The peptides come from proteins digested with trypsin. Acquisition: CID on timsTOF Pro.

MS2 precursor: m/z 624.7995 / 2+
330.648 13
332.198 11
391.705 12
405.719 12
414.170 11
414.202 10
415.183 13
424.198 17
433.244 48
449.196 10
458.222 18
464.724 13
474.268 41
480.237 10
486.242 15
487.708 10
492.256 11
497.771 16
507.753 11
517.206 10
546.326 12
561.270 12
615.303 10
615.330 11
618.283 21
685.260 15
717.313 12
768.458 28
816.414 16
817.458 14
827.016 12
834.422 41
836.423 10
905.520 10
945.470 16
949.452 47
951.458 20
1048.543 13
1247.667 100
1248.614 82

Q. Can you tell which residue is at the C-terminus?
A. Lysine, written K.

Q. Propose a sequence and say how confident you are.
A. EAVDQC(cam)ITANK
How sure: very high, 99%

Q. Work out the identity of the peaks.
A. 332.20 y3 | 414.20 int(AVDQ) | 415.18 b4 | 433.24 y4 | 546.33 y5 | 685.26 b6-H2O | 816.41 y7-H2O | 834.42 y7 | 949.45 y8